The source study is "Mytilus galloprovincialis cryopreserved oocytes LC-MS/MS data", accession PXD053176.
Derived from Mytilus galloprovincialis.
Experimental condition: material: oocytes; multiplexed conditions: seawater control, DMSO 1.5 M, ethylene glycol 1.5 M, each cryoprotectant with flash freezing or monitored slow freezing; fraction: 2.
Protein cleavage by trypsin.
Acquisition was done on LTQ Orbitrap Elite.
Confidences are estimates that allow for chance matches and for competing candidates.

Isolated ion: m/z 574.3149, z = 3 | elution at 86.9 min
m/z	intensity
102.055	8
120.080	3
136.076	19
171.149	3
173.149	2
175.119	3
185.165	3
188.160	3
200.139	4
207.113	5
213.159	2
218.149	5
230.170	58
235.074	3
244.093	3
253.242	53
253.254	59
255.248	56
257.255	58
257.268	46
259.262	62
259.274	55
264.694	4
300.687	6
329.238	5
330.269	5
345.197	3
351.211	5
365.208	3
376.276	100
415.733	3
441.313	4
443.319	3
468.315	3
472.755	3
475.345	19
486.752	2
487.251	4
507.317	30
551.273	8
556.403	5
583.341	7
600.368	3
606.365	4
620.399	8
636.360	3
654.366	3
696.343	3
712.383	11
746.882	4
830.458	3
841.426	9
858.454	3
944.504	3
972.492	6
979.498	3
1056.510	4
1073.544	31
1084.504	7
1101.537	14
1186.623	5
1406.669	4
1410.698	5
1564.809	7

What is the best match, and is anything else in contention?
[TMT6plex]-VRDEENELMK[TMT6plex]
Assignment confidence: confident
Could also be: none

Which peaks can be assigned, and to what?
102.06 is imm. E, 230.17 is whole tag, 300.69 is b3++, 329.24 is b1, 365.21 is b4++, 376.28 is y1, 468.32 is b2-NH3, 486.75 is b6++, 507.32 is y2, 551.27 is b7++, 583.34 is b3-NH3, 600.37 is b3, 620.40 is y3, 712.38 is b4-NH3, 830.46 is a5, 841.43 is b5-NH3, 858.45 is b5, 944.50 is a6, 972.49 is b6, 1073.54 is a7, 1084.50 is b7-NH3, 1101.54 is b7

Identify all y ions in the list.
y1, y2 and y3.

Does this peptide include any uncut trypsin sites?
Missed sites: 1, after R2.